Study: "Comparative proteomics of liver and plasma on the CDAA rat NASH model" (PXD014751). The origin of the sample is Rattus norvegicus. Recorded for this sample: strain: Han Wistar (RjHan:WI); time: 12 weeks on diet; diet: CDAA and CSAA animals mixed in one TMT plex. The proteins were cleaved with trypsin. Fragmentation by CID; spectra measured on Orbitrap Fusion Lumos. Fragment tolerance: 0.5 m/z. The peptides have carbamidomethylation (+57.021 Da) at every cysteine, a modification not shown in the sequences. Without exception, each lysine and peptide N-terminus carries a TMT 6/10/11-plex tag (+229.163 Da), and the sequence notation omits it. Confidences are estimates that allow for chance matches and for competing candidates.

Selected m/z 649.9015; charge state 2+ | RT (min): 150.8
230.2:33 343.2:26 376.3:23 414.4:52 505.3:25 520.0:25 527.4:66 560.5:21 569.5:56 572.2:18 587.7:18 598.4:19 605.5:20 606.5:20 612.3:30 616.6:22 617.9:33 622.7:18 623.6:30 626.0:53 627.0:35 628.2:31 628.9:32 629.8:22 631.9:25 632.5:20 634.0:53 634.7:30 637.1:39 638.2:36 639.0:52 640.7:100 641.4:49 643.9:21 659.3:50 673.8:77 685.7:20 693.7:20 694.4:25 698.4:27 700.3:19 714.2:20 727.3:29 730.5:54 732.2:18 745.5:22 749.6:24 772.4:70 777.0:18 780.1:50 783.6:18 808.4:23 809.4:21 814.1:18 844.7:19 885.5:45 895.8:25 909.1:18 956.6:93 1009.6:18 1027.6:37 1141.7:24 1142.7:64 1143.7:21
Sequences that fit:
1. LALISVSNPR (0.99)
PTMs: only the fixed ones; Calculated mass: 1297.7921 Da; Precursor error: -2.8 ppm; Share of listed intensity explained: 27%; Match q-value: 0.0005; Precursor neutral mass: 1297.788 Da; Residues the ladder does not order: V6-N8, P9-R10
Labelled peaks: 640.7 [prec-H2O^2], 956.6 [y9], 772.4 [y7], 527.4 [b3], 414.4 [b2], 659.3 [y6], 885.5 [y8], 1027.6 [b8], 343.2 [b1], 572.2 [y5], 1009.6 [b8-H2O]